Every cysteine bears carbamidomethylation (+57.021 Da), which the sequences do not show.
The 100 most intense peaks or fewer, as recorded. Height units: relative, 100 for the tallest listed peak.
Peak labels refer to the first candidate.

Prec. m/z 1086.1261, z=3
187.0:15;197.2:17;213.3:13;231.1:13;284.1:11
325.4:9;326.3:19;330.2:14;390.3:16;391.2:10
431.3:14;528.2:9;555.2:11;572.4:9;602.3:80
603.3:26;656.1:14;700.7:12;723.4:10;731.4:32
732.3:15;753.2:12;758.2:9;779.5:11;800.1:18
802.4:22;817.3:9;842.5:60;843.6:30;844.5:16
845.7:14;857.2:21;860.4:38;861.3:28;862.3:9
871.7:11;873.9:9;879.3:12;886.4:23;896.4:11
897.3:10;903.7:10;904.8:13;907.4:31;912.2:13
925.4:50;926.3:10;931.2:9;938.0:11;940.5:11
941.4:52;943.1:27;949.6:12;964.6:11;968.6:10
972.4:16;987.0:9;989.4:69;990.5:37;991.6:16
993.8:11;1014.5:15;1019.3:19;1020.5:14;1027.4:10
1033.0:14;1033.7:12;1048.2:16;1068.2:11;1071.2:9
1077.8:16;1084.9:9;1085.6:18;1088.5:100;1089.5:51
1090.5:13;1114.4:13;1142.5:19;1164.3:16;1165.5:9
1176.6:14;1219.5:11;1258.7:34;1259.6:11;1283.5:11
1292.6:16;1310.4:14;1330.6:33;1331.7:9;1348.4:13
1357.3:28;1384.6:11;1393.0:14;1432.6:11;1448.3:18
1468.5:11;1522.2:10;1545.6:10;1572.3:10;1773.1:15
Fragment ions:
390.3 → y3
602.3 → y5
731.4 → y6
860.4 → y7
989.4 → y8
1088.5 → y9
1258.7 → y11
1545.6 → y14
886.4 → y16^2
1292.6 → y23^2
1357.3 → y24^2
1572.3 → y28^2
802.4 → b7
972.4 → y8-NH3
197.2 → b2-H2O
1014.5 → b9-H2O
603.3 → y5 iso1
732.3 → y6 iso1
861.3 → y7 iso1
1089.5 → y9 iso1
Sequences that fit:
#1 ITEEAEEETMNHAPEDGDGIVEEEPDNTR | 99%
PTMs: none
Elemental formula: C131H202N36O59S
Precursor error: -2.1 ppm
Explained intensity: 35%
Cleavages seen: 13 of 28
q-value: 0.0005

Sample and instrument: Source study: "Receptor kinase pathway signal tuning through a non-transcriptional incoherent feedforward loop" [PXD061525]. Sample from Arabidopsis thaliana. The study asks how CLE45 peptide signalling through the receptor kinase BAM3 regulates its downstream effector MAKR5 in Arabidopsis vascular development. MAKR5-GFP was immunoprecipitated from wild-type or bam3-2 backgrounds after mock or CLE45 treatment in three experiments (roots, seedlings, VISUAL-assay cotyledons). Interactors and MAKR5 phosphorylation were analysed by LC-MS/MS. Digestion: trypsin. Spectra were acquired on Orbitrap Fusion. Low-resolution MS/MS; allow 0.5 m/z on fragment masses.